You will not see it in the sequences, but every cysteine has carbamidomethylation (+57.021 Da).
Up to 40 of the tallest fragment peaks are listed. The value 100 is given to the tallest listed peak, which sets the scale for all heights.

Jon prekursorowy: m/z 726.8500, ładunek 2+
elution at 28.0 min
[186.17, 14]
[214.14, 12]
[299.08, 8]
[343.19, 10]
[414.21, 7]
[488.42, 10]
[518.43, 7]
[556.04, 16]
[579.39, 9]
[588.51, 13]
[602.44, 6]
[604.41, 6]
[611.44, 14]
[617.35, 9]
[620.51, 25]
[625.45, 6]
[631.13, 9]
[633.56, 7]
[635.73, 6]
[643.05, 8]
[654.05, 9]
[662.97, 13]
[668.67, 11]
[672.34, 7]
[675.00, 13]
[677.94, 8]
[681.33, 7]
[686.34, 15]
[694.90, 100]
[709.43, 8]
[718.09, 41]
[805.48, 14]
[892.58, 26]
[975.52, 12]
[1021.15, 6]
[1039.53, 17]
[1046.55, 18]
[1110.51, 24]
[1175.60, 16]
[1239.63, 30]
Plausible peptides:
#1 NVEAM(ox)SGMEGRKK - 98%
Chemical formula: C57H101N19O21S2
Theoretical neutral mass: 1451.6861 Da
Backbone bonds with an ion: 8 of 12
Species: Pogona vitticeps
Observed mass: 1451.685 Da
Explained peaks: a2 (186.17), b2 (214.14), b3 (343.19), b4 (414.21), y4 (488.42), y10^2 (556.04), y11-18^2 (611.44), y5 (617.35), y11^2 (620.51), b12^2 (654.05), parent-18^2 (718.09), y7 (805.48), y8 (892.58), y9 (1039.53), y10 (1110.51), y11 (1239.63)

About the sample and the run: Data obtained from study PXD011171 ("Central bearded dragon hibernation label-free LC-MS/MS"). The sample comes from Pogona vitticeps. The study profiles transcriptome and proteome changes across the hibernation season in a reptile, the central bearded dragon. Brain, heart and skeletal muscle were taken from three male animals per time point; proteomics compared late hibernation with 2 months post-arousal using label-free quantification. Tissue homogenized in RIPA buffer with protease inhibitors, trypsin digestion, nanoLC C18 60 min gradient, Orbitrap Fusion Lumos positive DDA, HCD with ion-trap MS2, label-free quantification, Mascot search. Digested with trypsin. Instrument = Orbitrap Fusion Lumos. Expect fragment mass errors of up to 0.5 m/z.